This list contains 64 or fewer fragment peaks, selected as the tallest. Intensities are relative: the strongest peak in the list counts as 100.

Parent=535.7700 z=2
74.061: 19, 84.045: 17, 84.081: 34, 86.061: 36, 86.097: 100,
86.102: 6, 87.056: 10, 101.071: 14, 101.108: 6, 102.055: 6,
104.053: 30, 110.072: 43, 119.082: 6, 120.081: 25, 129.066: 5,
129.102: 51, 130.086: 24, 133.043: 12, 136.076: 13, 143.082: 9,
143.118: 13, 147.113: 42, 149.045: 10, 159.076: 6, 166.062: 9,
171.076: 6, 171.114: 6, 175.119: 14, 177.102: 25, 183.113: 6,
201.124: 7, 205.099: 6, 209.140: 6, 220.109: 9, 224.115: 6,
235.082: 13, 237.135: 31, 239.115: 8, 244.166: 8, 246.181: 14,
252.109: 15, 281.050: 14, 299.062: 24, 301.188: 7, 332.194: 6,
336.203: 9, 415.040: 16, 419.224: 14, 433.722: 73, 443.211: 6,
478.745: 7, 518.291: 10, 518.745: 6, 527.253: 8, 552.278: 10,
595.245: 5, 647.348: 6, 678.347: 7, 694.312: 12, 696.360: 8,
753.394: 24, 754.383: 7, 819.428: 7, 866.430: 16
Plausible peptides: {"NHDLDVMVK": "99%"}
PTMs: none | Elemental formula: C45H75N13O15S | Calculated monoisotopic mass: 1069.5226 Da | Precursor mass error: +2.6 ppm | Protein match: Aspartate--tRNA(Asp/Asn) ligase (aspS, B0MED8) | Protein positions: 494-502 | Observed mass: 1069.525 Da
Fragment annotation:
- 84.081: imm(K-NH3)
- 86.097: imm(L/I)
- 87.056: a(1)
- 101.108: imm(K)
- 104.053: imm(M)
- 110.072: imm(H)
- 129.102: y(1)-H2O
- 130.086: y(1)-NH3
- 147.113: y(1)
- 224.115: a(2)
- 235.082: b(2)-NH3
- 246.181: y(2)
- 252.109: b(2)
- 443.211: int(DLDV)
- 478.745: y(8)++
- 527.253: prec-NH3++
- 595.245: b(5)
- 694.312: b(6)
- 819.428: y(7)

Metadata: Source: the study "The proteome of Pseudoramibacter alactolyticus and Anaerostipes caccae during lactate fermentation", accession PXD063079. Species listed for the study: Anaerostipes caccae and Pseudoramibacter alactolyticus. Conditions of this sample: material: cells; time: mid-exponential phase. Proteolytic enzyme: trypsin. Fragmentation by HCD; spectra measured on Q Exactive.